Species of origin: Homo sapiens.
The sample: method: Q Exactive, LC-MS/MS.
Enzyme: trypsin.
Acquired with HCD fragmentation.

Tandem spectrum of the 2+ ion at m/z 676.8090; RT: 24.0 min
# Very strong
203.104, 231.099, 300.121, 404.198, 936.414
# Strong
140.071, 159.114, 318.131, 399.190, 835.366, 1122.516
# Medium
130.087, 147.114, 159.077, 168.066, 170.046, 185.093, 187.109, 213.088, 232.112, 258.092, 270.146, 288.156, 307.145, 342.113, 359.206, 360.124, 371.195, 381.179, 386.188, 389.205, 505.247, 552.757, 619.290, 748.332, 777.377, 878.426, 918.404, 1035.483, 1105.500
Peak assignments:
mz,ion
147.114,y1 +K
307.145,y2 +C(+57.02)
404.198,y3 +P
505.247,y4 +T
619.290,y5 +N
748.332,y6 +E
835.366,y7 +S
936.414,y8 +T
1035.483,y9 +V
1122.516,y10 +S
231.099,b2 +TE
318.131,b3 +S
130.087,y1-NH3
386.188,y3-H2O
918.404,y8-H2O
552.757,y10-H2O 2+
213.088,b2-H2O
300.121,b3-H2O
399.190,b4-H2O
203.104,a2
159.114,int SV-CO
187.109,int SV
258.092,int PC(+57.02)
270.146,int SVT-H2O
288.156,int SVT
Call: TESVTSENTPC(+57.02)K - near certain, 99%
Elemental formula: C53H89N15O24S; Matched intensity: 85%; Cleavages seen: 10 of 11; Organism: Homo sapiens; Stretches of unproven order: T1-E2